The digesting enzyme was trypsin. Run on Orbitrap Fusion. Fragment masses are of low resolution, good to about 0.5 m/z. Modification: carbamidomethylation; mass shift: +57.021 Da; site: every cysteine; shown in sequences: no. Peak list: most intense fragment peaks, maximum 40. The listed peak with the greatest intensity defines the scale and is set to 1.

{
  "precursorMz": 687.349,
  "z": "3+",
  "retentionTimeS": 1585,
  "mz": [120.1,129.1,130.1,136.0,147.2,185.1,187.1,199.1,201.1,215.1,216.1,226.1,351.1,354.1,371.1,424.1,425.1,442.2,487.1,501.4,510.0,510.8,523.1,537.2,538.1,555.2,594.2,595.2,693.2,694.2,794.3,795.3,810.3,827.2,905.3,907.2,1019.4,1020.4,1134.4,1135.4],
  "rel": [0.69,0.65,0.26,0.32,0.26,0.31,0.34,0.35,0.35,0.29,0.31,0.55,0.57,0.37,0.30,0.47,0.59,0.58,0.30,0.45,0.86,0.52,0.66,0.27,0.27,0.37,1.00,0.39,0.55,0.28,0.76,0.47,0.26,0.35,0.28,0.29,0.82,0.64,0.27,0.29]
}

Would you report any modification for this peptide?
No, nothing to report.

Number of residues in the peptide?
Residues: 20.

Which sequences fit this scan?
QLEAISQGVDPQTVAGDFGK - 0.99

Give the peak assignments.
y6 (594.2), y10^2 (510.0), y10 (1019.4), y8 (794.3), immonium F (120.1), y5 (523.1), y10 13C (1020.4), b4-NH3 (425.1), b4 (442.2), y3 (351.1), y7 (693.2), y8 13C (795.3), b4-H2O (424.1), y6 13C (595.2), b5 (555.2), b8 (827.2), b3 (371.1), y7 13C (694.2), y9-NH3 (905.3), b5-H2O (537.2), y11 (1134.4), y1 (147.2), b8-NH3 or y16^2 (810.3)

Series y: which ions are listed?
y1, y3, y5, y6, y7, y8, y10 and y11.

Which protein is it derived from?
Eukaryotic translation initiation factor 3 subunit L (eIF3l, Q9VTU4, Drosophila melanogaster), residues 214 to 233.

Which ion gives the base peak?
The annotation at m/z 594.2 is y6, which stands for the last 6 residues (AGDFGK), charge 1+.